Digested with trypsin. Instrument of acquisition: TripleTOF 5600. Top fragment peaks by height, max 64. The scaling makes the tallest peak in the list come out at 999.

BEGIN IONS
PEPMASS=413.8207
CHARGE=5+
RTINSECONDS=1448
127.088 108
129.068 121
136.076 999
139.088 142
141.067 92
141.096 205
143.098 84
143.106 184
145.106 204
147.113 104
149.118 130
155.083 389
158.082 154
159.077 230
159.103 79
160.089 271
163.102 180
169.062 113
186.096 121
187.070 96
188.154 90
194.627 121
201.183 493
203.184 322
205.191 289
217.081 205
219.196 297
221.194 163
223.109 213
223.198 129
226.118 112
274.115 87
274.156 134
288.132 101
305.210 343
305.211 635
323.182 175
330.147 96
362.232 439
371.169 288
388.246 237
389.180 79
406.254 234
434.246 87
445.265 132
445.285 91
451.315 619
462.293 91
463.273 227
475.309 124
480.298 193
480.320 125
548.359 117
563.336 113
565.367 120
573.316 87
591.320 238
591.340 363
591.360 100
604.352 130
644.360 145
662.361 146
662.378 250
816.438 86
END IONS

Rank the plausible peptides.
(itraq8)-TGQAPGFSYTDANK(itraq8), 0.99

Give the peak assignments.
* 451.315 = y(1)
* 565.367 = y(2)
* 406.254 = b(1)
* 463.273 = b(2)
* 591.340 = b(3)
* 662.378 = b(4)
* 816.438 = b(6)
* 445.265 = b(2)-H2O
* 573.316 = b(3)-H2O
* 644.360 = b(4)-H2O
* 563.336 = a(3)
* 226.118 = internal APG
* 389.180 = internal PGFS
* 136.076 = imm(Y)
* 305.210 = intact tag

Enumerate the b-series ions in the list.
b1, b2, b3, b4 and b6.

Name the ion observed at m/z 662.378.
The signal at m/z 662.378 corresponds to b(4), namely the first 4 residues (TGQA), charge 1+.